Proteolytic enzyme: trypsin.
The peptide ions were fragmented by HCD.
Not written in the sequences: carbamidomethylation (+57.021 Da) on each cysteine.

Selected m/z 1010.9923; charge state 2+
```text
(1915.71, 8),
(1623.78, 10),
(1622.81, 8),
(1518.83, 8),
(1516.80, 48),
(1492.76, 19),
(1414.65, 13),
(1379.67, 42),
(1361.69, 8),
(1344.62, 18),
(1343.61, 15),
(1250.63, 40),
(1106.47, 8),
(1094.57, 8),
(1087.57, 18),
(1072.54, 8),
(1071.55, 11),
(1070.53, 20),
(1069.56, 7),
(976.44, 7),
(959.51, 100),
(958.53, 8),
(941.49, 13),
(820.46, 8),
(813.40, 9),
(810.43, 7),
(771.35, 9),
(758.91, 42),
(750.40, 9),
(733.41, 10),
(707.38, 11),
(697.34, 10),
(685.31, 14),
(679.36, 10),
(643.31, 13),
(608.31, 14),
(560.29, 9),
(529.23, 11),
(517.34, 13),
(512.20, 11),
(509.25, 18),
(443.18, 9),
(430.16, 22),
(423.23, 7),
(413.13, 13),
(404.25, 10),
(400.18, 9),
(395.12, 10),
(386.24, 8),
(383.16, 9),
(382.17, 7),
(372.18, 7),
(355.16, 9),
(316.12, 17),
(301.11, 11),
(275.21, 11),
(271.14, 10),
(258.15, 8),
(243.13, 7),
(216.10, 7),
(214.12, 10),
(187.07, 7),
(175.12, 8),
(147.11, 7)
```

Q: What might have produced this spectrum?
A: VNGEEIEYQPESEIEKK
Est. probability: 99%

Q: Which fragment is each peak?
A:
959.51	y8
1379.67	y11
1250.63	y10
430.16	internal NGEE
1070.53	y9-NH3
1492.76	y12
1087.57	y9
316.12	internal GEE
685.31	internal PESEIE
517.34	y4
301.11	internal NGE
275.21	y2
512.20	b5-NH3
529.23	b5
733.41	y6
404.25	y3
214.12	b2
271.14	b3
771.35	b7
355.16	internal QPE
383.16	b4-NH3
443.18	internal PESE
400.18	b4
386.24	y3-H2O
258.15	internal EK
382.17	b4-H2O
147.11	y1
243.13	internal EI
187.07	internal GE
1069.56	y9-H2O

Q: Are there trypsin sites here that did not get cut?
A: The missed-cleavage count is 1, with no cut after K16.

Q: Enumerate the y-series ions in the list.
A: y1, y2, y3, y4, y6, y8, y9, y10, y11 and y12.